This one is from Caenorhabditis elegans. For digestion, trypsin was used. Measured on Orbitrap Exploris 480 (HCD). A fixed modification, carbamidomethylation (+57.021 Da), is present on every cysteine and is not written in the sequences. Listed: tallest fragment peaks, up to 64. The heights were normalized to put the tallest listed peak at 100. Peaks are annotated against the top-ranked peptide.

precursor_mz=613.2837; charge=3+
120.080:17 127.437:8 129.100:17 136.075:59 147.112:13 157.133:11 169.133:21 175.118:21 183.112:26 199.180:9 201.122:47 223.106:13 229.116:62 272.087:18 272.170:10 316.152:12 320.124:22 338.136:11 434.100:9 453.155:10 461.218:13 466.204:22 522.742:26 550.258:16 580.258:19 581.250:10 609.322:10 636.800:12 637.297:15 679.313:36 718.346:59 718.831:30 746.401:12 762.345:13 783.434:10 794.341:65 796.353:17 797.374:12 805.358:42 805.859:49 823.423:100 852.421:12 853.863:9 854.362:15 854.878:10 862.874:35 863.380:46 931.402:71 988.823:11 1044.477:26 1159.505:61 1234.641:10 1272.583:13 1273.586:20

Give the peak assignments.
175.12	y1+ +R
679.31	y5+
931.40	y7+ +HD
466.20	y7++
1044.48	y8+ +L
522.74	y8++
1272.58	y10+ +ID
636.80	y10++
805.36	y13++ +SSY
862.87	y14++ +D
229.12	b2+ +ID
316.15	b3+ +S
794.34	b7+
1159.51	b10+ +LHD
580.26	b10++
796.35	y13-H2O++
853.86	y14-H2O++
854.36	y14-NH3++
201.12	a2+
453.16	int. DSSY
120.08	imm F
136.08	imm Y
637.30	y10++ isotope
805.86	y13++ isotope
863.38	y14++ isotope

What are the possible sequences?
IDSSYIDLHDENNFR
Probability correct: 99%

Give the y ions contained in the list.
y1, y5, y7, y8, y10, y13 and y14.

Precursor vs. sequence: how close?
We calculate m/z 613.2832, so the error is +0.8 ppm.